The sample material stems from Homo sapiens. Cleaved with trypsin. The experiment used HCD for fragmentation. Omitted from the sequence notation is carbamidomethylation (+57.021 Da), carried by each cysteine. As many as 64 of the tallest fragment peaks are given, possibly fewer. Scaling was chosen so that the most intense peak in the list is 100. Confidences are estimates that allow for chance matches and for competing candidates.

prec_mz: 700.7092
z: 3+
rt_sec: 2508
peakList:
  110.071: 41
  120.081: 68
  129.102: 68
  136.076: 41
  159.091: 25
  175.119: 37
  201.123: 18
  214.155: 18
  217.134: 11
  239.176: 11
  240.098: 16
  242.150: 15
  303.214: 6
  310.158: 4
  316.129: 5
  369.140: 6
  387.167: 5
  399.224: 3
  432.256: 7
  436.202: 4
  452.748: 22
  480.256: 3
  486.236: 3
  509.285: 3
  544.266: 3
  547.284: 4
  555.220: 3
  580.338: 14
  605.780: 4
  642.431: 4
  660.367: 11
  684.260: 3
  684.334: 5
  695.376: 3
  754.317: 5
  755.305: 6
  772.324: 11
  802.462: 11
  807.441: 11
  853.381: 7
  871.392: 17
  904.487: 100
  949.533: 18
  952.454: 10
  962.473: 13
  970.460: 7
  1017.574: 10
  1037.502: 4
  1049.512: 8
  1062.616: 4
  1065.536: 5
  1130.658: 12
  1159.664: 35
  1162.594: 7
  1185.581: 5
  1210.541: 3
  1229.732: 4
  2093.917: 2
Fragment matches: 120.08 immonium F, 159.09 immonium W, 175.12 y1, 240.10 b2-NH3, 303.21 y2, 316.13 EW internal, 369.14 b3-NH3, 387.17 WEA internal, 399.22 EAVV internal, 432.26 y3, 452.75 y7²⁺, 486.24 WEAV internal, 509.29 y8²⁺, 547.28 y4, 555.22 b4-NH3, 660.37 y5, 684.26 b5-NH3, 754.32 b6-H2O, 755.31 b6-NH3, 772.32 b6, 807.44 y6, 853.38 b7-H2O, 871.39 b7, 904.49 y7, 952.45 b8-H2O, 970.46 b8, 1017.57 y8, 1065.54 b9-H2O, 1130.66 y9, 1229.73 y10
Ranked matches: {"QQEWEAVVLIPFIDEKR": "99%"}
Mods: none
Elemental formula: C97H150N24O28
Error: +0.3 ppm
Backbone bonds with an ion: 11 of 16
Source protein: 5'-3' exoribonuclease 1 (XRN1, Q8IZH2)
Location: 557-573
Organism: Homo sapiens
Neutral mass: 2099.106 Da
Order taken from the database: Q1-A6